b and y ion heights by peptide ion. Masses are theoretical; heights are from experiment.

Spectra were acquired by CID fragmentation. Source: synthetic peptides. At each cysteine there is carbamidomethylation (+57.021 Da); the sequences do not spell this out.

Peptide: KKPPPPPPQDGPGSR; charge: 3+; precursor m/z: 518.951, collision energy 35
[
peak 160.090 / 1 [y3^2],
peak 175.119 / 1 [y1],
peak 208.616 / 1 [y4^2],
peak 226.155 / 3 [b4^2],
peak 237.127 / 1 [y5^2],
peak 257.197 / 7 [b2],
peak 262.151 / 1 [y2],
peak 274.681 / 12 [b5^2],
peak 294.640 / 1 [y6^2],
peak 319.172 / 2 [y3],
peak 323.208 / 37 [b6^2],
peak 354.250 / 3 [b3],
peak 358.670 / 1 [y7^2],
peak 371.734 / 30 [b7^2],
peak 407.196 / 3 [y8^2],
peak 416.225 / 7 [y4],
peak 420.261 / 7 [b8^2],
peak 451.303 / 4 [b4],
peak 455.723 / 23 [y9^2],
peak 473.247 / 22 [y5],
peak 484.290 / 11 [b9^2],
peak 504.249 / 11 [y10^2],
peak 541.803 / 13 [b10^2],
peak 548.355 / 6 [b5],
peak 552.775 / 16 [y11^2],
peak 570.314 / 6 [b11^2],
peak 588.274 / 14 [y6],
peak 601.302 / 12 [y12^2],
peak 618.840 / 1 [b12^2],
peak 645.408 / 5 [b6],
peak 647.351 / 1 [b13^2],
peak 649.828 / 100 [y13^2],
peak 690.867 / 1 [b14^2],
peak 713.875 / 22 [y14^2],
peak 716.332 / 7 [y7],
peak 742.461 / 1 [b7],
peak 813.385 / 47 [y8],
peak 839.514 / 1 [b8],
peak 910.438 / 25 [y9],
peak 967.572 / 1 [b9],
peak 1007.490 / 4 [y10],
peak 1104.543 / 2 [y11],
peak 1139.621 / 1 [b11],
peak 1201.596 / 1 [y12]
]

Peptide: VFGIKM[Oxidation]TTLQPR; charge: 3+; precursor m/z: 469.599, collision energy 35
[
peak 175.119 / 1 [y1],
peak 247.144 / 15 [b2],
peak 257.161 / 1 [y4^2],
peak 272.172 / 5 [y2],
peak 273.176 / 1 [b5^2],
peak 304.166 / 2 [b3],
peak 307.685 / 1 [y5^2],
peak 358.208 / 1 [y6^2],
peak 397.217 / 2 [b7^2],
peak 400.230 / 10 [y3],
peak 417.250 / 4 [b4],
peak 447.741 / 6 [b8^2],
peak 495.774 / 7 [y8^2],
peak 504.283 / 3 [b9^2],
peak 513.314 / 14 [y4],
peak 545.345 / 1 [b5],
peak 552.316 / 2 [y9^2],
peak 568.313 / 4 [b10^2],
peak 580.826 / 100 [y10^2],
peak 614.362 / 1 [y5],
peak 654.361 / 15 [y11^2],
peak 692.380 / 1 [b6],
peak 715.410 / 1 [y6],
peak 793.428 / 1 [b7],
peak 862.445 / 1 [y7],
peak 894.475 / 1 [b8],
peak 990.540 / 1 [y8],
peak 1007.559 / 1 [b9]
]

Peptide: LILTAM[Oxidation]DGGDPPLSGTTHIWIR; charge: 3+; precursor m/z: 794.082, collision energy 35
[
peak 227.175 / 1 [b2],
peak 288.203 / 1 [y2],
peak 294.187 / 1 [y4^2],
peak 340.259 / 2 [b3],
peak 362.716 / 1 [y5^2],
peak 413.240 / 1 [y6^2],
peak 441.307 / 2 [b4],
peak 463.764 / 1 [y7^2],
peak 474.282 / 3 [y3],
peak 492.275 / 4 [y8^2],
peak 512.344 / 4 [b5],
peak 535.791 / 4 [y9^2],
peak 587.366 / 3 [y4],
peak 659.380 / 3 [b6],
peak 689.385 / 100 [y12^2],
peak 724.425 / 2 [y5],
peak 746.899 / 5 [y13^2],
peak 774.407 / 8 [b7],
peak 775.410 / 12 [y14^2],
peak 803.920 / 8 [y15^2],
peak 825.473 / 1 [y6],
peak 831.428 / 2 [b8],
peak 861.434 / 16 [y16^2],
peak 888.450 / 2 [b9],
peak 897.441 / 1 [b18^2],
peak 926.521 / 3 [y7],
peak 934.952 / 33 [y17^2],
peak 953.983 / 1 [b19^2],
peak 970.470 / 28 [y18^2],
peak 983.542 / 2 [y8],
peak 1003.477 / 18 [b10],
peak 1047.022 / 1 [b20^2],
peak 1070.574 / 2 [y9],
peak 1077.536 / 38 [y20^2],
peak 1100.529 / 1 [b11],
peak 1103.564 / 1 [b21^2],
peak 1134.078 / 1 [y21^2],
peak 1183.658 / 2 [y10],
peak 1197.582 / 1 [b12],
peak 1280.711 / 1 [y11],
peak 1310.666 / 1 [b13],
peak 1377.764 / 9 [y12],
peak 1397.698 / 1 [b14],
peak 1454.720 / 1 [b15],
peak 1549.812 / 1 [y14]
]

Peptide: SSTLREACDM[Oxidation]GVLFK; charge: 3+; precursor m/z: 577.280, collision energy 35
[
peak 175.071 / 4 [b2],
peak 204.136 / 1 [y3^2],
peak 253.670 / 1 [y4^2],
peak 273.156 / 1 [b5^2],
peak 276.119 / 3 [b3],
peak 282.181 / 1 [y5^2],
peak 294.181 / 7 [y2],
peak 337.677 / 2 [b6^2],
peak 355.699 / 6 [y6^2],
peak 373.196 / 8 [b7^2],
peak 389.203 / 2 [b4],
peak 407.265 / 14 [y3],
peak 413.212 / 6 [y7^2],
peak 453.211 / 5 [b8^2],
peak 493.228 / 14 [y8^2],
peak 506.334 / 3 [y4],
peak 510.724 / 7 [b9^2],
peak 528.746 / 6 [y9^2],
peak 545.304 / 12 [b5],
peak 563.355 / 18 [y5],
peak 584.242 / 1 [b10^2],
peak 593.268 / 3 [y10^2],
peak 612.753 / 4 [b11^2],
peak 662.287 / 9 [b12^2],
peak 671.318 / 20 [y11^2],
peak 674.347 / 12 [b6],
peak 710.391 / 11 [y6],
peak 718.829 / 11 [b13^2],
peak 727.860 / 20 [y12^2],
peak 745.384 / 7 [b7],
peak 778.384 / 100 [y13^2],
peak 792.363 / 15 [b14^2],
peak 821.900 / 4 [y14^2],
peak 825.417 / 12 [y7],
peak 905.415 / 2 [b8],
peak 985.448 / 7 [y8],
peak 1020.441 / 1 [b9],
peak 1056.485 / 1 [y9],
peak 1167.477 / 1 [b10],
peak 1185.528 / 1 [y10],
peak 1224.498 / 1 [b11]
]

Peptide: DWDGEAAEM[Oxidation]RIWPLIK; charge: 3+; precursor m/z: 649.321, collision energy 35
[
peak 187.144 / 1 [y3^2],
peak 260.197 / 1 [y2],
peak 302.114 / 9 [b2],
peak 373.281 / 1 [y3],
peak 385.252 / 1 [y6^2],
peak 417.140 / 4 [b3],
peak 463.303 / 1 [y7^2],
peak 470.334 / 1 [y4],
peak 474.162 / 1 [b4],
peak 589.233 / 2 [b10^2],
peak 601.342 / 6 [y9^2],
peak 603.205 / 4 [b5],
peak 636.860 / 14 [y10^2],
peak 645.775 / 1 [b11^2],
peak 656.413 / 2 [y5],
peak 672.379 / 16 [y11^2],
peak 674.242 / 2 [b6],
peak 736.900 / 5 [y12^2],
peak 738.814 / 1 [b12^2],
peak 745.279 / 2 [b7],
peak 765.411 / 33 [y13^2],
peak 769.497 / 2 [y6],
peak 787.341 / 1 [b13^2],
peak 822.924 / 100 [y14^2],
peak 843.883 / 3 [b14^2],
peak 874.321 / 1 [b8],
peak 900.425 / 2 [b15^2],
peak 915.964 / 1 [y15^2],
peak 925.598 / 1 [y7],
peak 1021.357 / 1 [b9],
peak 1072.634 / 1 [y8],
peak 1177.458 / 1 [b10],
peak 1201.676 / 1 [y9],
peak 1272.713 / 1 [y10],
peak 1290.542 / 1 [b11],
peak 1343.750 / 1 [y11],
peak 1476.621 / 1 [b12]
]